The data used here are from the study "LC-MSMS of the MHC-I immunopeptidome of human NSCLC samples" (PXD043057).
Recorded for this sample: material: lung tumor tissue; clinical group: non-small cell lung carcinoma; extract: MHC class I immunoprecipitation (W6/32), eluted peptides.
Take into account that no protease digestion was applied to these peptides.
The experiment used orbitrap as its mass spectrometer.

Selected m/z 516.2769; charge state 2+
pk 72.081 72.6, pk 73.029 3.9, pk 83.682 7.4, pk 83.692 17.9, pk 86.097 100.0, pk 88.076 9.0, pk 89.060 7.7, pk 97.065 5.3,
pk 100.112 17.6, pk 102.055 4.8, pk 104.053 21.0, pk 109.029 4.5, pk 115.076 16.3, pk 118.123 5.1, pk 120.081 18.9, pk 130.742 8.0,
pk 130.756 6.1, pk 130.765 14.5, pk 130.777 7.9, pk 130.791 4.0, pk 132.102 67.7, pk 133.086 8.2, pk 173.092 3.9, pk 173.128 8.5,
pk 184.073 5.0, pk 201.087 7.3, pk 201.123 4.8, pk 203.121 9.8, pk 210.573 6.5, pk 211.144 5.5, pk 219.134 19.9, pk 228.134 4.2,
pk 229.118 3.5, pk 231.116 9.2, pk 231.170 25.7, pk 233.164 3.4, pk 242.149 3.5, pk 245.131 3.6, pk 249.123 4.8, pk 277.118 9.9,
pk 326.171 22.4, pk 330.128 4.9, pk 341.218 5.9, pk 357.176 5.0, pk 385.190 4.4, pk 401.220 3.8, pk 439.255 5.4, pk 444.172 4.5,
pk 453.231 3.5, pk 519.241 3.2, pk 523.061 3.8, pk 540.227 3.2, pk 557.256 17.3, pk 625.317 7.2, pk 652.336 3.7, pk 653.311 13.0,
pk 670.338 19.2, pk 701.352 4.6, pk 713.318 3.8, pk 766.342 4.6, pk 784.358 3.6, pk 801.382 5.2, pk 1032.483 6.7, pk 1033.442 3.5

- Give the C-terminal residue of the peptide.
  L/I (leucine or isoleucine).

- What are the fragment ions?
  {"132.102": "y1", "231.170": "y2", "201.087": "b2", "330.128": "b3", "444.172": "b4", "557.256": "b5", "670.338": "b6", "801.382": "b7", "540.227": "b5-NH3", "653.311": "b6-NH3", "784.358": "b7-NH3", "173.092": "a2", "203.121": "MV-CO internal", "228.134": "NL internal", "231.116": "MV internal", "245.131": "LM internal", "341.218": "NLL internal", "357.176": "ENL internal", "72.081": "immonium V", "86.097": "immonium L/I", "102.055": "immonium E", "104.053": "immonium M"}

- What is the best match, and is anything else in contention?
  AEENLLMVL (high, 99%)

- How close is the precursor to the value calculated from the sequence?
  +2.3 ppm, based on a calculated m/z of 516.2757.

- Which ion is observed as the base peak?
  The ion immonium L/I accounts for m/z 86.097: the immonium ion of leucine or isoleucine.

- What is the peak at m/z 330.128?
  That's b3 at m/z 330.128, in other words the first 3 residues (AEE), charge 1+.